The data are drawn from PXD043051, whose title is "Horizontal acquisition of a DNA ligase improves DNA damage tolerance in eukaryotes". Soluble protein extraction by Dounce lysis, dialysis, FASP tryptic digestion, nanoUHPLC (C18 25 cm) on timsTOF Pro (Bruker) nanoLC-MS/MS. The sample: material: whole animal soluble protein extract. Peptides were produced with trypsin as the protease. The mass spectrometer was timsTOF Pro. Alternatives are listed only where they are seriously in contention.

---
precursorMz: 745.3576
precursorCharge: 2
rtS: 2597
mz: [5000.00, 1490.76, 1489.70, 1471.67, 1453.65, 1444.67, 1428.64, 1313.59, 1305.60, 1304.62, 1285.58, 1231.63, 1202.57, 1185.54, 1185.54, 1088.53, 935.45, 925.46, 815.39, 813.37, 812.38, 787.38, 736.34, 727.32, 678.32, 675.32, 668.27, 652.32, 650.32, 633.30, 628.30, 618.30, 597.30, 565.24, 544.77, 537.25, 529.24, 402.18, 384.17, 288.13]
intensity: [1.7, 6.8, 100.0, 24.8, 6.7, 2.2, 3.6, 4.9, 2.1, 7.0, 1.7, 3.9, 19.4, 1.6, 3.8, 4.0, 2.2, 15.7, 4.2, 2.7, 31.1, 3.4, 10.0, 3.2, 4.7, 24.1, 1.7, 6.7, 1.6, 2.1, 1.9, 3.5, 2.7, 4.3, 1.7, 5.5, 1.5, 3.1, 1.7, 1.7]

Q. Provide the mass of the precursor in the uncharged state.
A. From (m/z − 1.00728) × 2 we get 1488.701 Da.

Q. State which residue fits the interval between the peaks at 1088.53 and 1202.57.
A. Between the peaks lies a gap of 114.04, matching asparagine (N), for which the residue mass is 114.04.

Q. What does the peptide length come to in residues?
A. Number of residues: 11.

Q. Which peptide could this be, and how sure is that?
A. {"WTNYLHGWQER": "confident"}

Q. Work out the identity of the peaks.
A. 288.13 -> b(2), 384.17 -> b(3)-H2O, 402.18 -> b(3), 537.25 -> a(4), 544.77 -> y(8)^2+, 565.24 -> b(4), 618.30 -> y(4), 652.32 -> y(10)^2+, 675.32 -> y(5), 678.32 -> b(5), 736.34 -> p-H2O^2+, 812.38 -> y(6), 815.39 -> b(6), 925.46 -> y(7), 1088.53 -> y(8), 1185.54 -> y(9)-NH3, 1202.57 -> y(9), 1489.70 -> p